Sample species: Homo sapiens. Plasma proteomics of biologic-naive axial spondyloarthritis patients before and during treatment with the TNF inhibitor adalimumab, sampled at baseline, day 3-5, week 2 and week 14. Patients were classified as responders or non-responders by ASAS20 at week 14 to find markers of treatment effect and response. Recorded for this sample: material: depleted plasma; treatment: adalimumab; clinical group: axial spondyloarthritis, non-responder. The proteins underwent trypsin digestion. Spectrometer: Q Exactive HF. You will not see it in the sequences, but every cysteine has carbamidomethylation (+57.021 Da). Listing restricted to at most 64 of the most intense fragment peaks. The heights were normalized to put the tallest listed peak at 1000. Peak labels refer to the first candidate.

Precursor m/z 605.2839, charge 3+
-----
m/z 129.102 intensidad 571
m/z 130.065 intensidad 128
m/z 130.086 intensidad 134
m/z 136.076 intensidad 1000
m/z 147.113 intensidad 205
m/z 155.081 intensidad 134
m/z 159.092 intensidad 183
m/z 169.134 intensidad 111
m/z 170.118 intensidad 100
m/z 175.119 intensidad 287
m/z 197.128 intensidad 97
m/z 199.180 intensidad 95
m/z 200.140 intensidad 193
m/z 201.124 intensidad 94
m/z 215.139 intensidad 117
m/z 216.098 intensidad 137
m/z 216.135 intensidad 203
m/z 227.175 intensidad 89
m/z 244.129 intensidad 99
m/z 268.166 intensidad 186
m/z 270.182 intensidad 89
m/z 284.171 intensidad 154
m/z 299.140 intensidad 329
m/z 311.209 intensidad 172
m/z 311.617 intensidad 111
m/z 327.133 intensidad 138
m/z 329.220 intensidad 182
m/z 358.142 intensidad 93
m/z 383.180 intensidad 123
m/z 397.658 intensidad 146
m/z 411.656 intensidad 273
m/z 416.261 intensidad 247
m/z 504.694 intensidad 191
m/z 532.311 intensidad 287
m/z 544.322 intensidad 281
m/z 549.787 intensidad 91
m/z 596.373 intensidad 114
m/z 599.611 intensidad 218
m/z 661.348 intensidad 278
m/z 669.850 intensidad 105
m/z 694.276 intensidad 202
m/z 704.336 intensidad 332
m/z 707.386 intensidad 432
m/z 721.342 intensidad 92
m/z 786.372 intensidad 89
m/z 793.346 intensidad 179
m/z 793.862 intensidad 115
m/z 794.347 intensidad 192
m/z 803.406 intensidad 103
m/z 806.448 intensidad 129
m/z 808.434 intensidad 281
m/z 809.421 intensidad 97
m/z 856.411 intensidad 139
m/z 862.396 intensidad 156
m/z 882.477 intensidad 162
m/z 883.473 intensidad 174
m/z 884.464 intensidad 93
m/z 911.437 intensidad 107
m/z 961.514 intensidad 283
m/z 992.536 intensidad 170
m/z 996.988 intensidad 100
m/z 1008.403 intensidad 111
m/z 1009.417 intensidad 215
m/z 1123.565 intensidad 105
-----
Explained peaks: y1 (175.119), y4 (416.261), y5 (544.322), y6 (707.386), y7 (806.448), y8 (992.536), y13++ (793.862), b8 (1008.403), a2 (200.140), precursor-NH3+++ (599.611), imm(Y) (136.076), imm(W) (159.092)
Best candidate: NLQNNAEWVYQGAIR plus a potassium ion in place of a proton (+37.956 Da), site not determined
Match confidence: 90%
Species: Homo sapiens | Neutral mass: 1812.830 Da